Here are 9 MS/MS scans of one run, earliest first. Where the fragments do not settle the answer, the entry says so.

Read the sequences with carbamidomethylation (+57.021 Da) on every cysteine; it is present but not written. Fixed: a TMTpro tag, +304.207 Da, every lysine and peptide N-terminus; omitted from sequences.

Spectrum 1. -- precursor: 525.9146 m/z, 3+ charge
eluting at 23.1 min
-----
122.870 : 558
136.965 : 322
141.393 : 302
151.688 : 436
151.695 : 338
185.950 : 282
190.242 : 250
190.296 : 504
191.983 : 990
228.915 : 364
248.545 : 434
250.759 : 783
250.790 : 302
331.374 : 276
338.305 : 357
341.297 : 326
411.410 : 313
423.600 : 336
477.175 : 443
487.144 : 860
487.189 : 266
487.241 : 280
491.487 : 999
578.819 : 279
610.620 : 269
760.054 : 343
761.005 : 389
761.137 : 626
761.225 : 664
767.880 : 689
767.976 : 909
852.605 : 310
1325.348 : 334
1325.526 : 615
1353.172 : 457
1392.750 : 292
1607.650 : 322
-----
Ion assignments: no ion series assigned
Candidate: none found

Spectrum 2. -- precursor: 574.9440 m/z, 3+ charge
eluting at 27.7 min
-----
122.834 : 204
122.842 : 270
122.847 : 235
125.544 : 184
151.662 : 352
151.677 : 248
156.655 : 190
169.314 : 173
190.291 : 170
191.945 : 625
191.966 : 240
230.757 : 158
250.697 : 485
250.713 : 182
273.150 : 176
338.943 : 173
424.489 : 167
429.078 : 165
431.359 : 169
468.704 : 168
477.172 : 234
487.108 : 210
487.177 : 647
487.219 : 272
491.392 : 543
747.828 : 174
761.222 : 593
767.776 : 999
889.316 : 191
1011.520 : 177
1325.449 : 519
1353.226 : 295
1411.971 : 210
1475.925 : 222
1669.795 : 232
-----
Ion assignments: no ion series assigned
Candidate: unknown

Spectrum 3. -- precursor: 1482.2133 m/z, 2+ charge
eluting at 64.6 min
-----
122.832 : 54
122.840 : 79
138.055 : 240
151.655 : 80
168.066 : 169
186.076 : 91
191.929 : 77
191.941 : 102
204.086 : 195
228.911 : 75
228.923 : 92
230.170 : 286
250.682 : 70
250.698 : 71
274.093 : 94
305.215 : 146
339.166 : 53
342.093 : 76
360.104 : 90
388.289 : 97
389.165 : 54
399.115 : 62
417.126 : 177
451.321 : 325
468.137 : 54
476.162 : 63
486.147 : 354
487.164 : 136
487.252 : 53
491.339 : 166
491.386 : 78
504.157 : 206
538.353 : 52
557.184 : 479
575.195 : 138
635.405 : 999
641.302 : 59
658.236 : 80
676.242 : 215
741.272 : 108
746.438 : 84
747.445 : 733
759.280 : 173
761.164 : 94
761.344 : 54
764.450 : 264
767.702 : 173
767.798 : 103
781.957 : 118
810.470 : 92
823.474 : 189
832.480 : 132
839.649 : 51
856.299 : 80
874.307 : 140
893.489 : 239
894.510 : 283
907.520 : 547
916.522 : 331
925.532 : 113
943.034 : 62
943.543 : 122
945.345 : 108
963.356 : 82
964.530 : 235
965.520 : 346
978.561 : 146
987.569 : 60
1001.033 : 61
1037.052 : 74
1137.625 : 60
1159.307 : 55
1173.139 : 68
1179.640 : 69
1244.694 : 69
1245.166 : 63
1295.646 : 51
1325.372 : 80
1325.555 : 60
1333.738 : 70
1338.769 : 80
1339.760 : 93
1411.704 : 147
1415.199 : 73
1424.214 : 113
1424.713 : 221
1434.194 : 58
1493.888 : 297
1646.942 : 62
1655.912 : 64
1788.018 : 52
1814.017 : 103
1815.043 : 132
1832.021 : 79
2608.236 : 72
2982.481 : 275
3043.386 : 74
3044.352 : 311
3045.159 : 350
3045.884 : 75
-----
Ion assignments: no ion series assigned
Candidate: no peptide assigned

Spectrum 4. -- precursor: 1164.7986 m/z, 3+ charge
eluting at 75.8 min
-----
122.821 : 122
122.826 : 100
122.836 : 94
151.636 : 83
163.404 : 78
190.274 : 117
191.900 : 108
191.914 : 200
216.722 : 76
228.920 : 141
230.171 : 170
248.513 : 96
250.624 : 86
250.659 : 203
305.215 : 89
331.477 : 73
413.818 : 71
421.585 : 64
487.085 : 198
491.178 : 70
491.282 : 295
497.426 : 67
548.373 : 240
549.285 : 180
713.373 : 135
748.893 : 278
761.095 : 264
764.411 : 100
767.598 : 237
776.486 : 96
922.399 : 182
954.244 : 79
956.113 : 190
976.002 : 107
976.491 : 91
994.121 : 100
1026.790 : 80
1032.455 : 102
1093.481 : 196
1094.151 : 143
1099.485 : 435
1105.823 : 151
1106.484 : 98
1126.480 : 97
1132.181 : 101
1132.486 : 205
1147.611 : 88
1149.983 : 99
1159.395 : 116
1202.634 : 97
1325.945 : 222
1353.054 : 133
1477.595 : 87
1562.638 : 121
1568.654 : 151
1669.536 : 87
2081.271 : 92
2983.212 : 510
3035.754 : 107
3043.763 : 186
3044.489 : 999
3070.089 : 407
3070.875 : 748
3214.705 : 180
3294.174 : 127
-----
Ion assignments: {"b2": 549.29, "b5": 922.40, "b7++": 713.37, "b8++": 748.89, "b12++": 976.00, "cleaved tag": 305.22}
Candidate: EDEEDAKAPEEVVRES[+79.9663]DDDDDDS[+79.9663]D
Match confidence: more likely than not
Next best: none in contention

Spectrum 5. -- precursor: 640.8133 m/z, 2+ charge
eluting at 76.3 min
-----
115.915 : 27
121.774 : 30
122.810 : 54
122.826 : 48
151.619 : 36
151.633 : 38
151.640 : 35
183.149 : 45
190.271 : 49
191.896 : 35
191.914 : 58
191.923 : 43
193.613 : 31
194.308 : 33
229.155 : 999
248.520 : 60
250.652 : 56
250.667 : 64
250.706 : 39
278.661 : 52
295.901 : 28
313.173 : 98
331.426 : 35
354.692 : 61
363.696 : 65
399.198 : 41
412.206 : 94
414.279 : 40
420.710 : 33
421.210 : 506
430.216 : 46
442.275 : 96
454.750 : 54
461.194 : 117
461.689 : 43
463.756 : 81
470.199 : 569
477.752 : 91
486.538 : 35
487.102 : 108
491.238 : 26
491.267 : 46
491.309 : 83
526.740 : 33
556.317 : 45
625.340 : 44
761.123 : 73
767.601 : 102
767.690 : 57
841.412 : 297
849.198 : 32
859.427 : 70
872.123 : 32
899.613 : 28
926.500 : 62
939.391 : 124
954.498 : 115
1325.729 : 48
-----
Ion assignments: {"y2": 229.16, "b1": 442.28, "b2": 556.32, "b5": 939.39, "b5++": 470.20, "b6++": 526.74, "b3-H3PO4": 625.34, "b4-H3PO4++": 363.70, "b5-H3PO4": 841.41, "b5-H3PO4++": 421.21, "b5-H2O++": 461.19, "b5-NH3++": 461.69, "b6-H3PO4": 954.50, "b6-H3PO4++": 477.75, "a1": 414.28}
Candidate: HNS[+79.9663]TDLPL
Match confidence: highly likely
Next best: none in contention
Monoisotopic mass: 1279.6134 Da
Backbone bonds with an ion: 4 of 7
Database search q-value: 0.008
Order not fixed by the main ion series: S3-D5, P7-L8

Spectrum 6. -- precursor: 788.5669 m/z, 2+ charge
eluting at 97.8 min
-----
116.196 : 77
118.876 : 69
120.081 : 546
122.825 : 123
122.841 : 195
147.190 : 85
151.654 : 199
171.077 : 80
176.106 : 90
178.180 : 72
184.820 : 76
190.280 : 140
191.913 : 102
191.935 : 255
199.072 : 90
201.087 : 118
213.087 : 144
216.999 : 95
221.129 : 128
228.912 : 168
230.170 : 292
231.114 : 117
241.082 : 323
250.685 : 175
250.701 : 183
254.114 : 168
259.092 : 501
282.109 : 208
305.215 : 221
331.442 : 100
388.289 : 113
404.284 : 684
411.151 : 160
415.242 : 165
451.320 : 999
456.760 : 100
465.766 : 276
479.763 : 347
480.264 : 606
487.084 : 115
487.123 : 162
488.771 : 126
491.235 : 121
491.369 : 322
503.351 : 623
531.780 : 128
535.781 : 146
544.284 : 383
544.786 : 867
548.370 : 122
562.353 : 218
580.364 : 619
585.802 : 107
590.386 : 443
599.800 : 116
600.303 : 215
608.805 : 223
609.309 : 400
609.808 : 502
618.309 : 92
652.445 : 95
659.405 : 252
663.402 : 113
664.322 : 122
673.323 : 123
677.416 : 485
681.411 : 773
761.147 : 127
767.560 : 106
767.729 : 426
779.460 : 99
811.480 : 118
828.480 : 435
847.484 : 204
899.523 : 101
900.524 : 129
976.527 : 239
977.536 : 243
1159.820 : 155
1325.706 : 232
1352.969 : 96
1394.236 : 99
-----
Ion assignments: no ion series assigned
Candidate: no reliable match

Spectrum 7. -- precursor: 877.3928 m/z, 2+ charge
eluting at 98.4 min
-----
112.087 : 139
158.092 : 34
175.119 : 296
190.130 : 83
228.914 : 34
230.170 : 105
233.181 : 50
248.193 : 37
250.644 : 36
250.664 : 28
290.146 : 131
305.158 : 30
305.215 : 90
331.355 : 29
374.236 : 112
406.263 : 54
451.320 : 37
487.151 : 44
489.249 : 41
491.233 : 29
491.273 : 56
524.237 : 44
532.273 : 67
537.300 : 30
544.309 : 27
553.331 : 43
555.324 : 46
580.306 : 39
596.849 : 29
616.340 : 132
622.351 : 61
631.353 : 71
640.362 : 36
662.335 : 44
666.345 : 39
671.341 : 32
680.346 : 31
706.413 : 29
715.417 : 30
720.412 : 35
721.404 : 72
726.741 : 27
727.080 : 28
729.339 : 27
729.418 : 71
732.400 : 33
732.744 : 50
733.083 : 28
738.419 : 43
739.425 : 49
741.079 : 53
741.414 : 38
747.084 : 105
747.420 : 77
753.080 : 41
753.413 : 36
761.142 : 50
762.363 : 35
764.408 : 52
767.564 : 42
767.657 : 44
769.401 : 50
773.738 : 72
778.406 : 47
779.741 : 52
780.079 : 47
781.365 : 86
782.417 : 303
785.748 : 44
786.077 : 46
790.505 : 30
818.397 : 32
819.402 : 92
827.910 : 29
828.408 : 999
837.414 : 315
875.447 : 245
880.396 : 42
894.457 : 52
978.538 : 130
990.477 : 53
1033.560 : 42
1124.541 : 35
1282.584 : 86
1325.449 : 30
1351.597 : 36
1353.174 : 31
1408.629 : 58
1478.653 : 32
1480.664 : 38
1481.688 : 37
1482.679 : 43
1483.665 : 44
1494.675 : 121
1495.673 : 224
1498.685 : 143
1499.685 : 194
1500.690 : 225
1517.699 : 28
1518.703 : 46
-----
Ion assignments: {"y1": 175.12, "y2": 290.15, "y4": 532.27, "y6": 762.36, "y7": 875.45, "y8": 990.48, "y10": 1282.58, "y1-NH3": 158.09, "b2-H3PO4": 537.30, "b3-H3PO4": 666.35, "b4-H3PO4": 781.37, "b5-H3PO4": 894.46, "b7-H3PO4": 1124.54, "b10-H3PO4": 1481.69, "precursor-H3PO4++": 828.41, "Imm-R-NH3": 112.09, "cleaved tag": 305.22, "b10-H3PO4 13C": 1482.68}
Candidate: S[+79.9663]YEDLTELEDR
Match confidence: highly likely
Next best: none in contention
Monoisotopic mass: 1752.7780 Da
Backbone bonds with an ion: 7 of 10
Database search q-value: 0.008
Order not fixed by the main ion series: Y2-E3, T6-E7, L8-E9

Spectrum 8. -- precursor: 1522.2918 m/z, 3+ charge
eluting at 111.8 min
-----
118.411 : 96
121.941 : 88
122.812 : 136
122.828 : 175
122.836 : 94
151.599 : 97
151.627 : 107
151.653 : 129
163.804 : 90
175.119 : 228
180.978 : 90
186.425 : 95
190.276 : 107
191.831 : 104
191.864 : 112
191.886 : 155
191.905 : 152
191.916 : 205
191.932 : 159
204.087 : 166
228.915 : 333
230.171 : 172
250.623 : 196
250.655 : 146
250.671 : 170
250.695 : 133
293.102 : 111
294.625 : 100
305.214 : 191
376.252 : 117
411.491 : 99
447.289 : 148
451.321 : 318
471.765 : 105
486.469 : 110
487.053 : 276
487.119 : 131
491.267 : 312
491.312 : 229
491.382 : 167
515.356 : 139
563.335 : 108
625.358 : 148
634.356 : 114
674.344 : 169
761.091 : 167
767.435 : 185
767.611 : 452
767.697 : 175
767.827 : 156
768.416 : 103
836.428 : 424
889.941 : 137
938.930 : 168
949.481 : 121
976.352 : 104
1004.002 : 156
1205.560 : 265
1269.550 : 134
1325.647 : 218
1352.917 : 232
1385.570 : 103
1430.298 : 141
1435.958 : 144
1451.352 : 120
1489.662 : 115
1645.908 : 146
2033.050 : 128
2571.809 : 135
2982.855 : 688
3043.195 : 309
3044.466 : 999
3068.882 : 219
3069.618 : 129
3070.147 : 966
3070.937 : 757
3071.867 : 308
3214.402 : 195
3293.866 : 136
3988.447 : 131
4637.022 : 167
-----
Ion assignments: {"y1": 175.12, "y4": 563.34, "y7": 836.43, "y12": 1269.55, "b1": 376.25, "b2": 447.29, "b7++": 674.34, "y12-CH4SO": 1205.56, "b7-H3PO4++": 625.36, "b12-H3PO4++": 938.93, "cleaved tag": 305.21}
Candidate: AAAKS[+79.9663]DDTS[+79.9663]DEDFVEEAGEEDGGSDGM[+15.9949]GGDGSEFLQR
Match confidence: about even
Next best: AAAKS[+79.9663]DDT[+79.9663]SDEDFVEEAGEEDGGSDGM[+15.9949]GGDGSEFLQR (less likely)
The doubt is over which residue is modified.

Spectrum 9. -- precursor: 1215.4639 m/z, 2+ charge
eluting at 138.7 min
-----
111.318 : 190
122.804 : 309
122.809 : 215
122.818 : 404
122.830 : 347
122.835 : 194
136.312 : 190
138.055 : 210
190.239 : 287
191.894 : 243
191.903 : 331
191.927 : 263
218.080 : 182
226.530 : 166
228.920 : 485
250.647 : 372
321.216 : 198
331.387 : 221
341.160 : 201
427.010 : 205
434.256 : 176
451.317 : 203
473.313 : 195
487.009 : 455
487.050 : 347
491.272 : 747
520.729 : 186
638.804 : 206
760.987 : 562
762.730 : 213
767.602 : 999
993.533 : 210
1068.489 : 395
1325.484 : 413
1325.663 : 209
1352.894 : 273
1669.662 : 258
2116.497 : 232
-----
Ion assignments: no ion series assigned
Candidate: none found

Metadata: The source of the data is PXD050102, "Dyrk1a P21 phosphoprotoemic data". The sample material stems from Mus musculus. Whole brains snap-frozen, trypsin-digested, fractionated by solid-phase extraction; phosphopeptides enriched by site-specific antibody immunoaffinity (protein A beads); LC-MS/MS on Orbitrap Fusion. Conditions of this sample: material: whole brain; time: postnatal day 21; extract: phosphopeptide immunoaffinity enrichment. Proteolysis was carried out with trypsin. Which instrument and fragmentation? Orbitrap Fusion and HCD.